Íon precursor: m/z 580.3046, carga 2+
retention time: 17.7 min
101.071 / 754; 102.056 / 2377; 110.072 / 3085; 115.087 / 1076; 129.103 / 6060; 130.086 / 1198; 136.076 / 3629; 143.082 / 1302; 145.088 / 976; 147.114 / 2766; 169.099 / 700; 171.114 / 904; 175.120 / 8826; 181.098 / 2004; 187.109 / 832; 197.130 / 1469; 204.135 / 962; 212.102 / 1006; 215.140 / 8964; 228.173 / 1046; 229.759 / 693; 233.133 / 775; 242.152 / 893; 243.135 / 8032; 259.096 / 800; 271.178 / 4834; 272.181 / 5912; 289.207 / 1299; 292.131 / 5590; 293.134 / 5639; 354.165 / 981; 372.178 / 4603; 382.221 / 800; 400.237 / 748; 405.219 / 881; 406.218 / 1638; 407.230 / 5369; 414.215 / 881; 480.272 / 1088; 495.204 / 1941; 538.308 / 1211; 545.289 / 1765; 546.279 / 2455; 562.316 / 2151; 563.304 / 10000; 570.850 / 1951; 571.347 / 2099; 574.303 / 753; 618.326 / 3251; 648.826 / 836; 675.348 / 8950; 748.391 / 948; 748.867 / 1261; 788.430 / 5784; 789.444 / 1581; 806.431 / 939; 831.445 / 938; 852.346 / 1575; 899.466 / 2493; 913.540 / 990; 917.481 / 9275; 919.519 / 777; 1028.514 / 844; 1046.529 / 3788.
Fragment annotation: 102.056 is Imm-E, 129.103 is y1-H2O, 130.086 is y1-NH3, 136.076 is Imm-Y, 147.114 is y1, 171.114 is internal LG, 212.102 is internal PN, 215.140 is a2, 243.135 is b2, 354.165 is b3-H2O, 372.178 is b3, 407.230 is y3, 618.326 is y5, 675.348 is y6, 788.430 is y7, 899.466 is y8-H2O, 917.481 is y8, 1028.514 is y9-H2O, 1046.529 is y9
Likeliest peptide: LEELGPNPYK (99%)
Calculated monoisotopic mass: 1158.5921 Da
Mass error: +2.2 ppm
Explained intensity: 47%
Backbone bonds with an ion: 7 of 9
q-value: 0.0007
Taxon: Acididesulfobacillus acetoxydans
Residues whose order the peaks leave open: P6-N7, P8-Y9

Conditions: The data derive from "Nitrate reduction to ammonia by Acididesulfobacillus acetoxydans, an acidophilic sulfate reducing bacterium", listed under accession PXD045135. The specimen is from Acididesulfobacillus acetoxydans. Conditions of this sample: strain: DSM 29876; material: cells; medium: anoxic basal medium with glycerol and yeast extract; time: mid-exponential phase; treatment: sulfate as electron acceptor (20 mM sulfate). Digestion enzyme: trypsin. These are HCD spectra acquired on Orbitrap Exploris 480.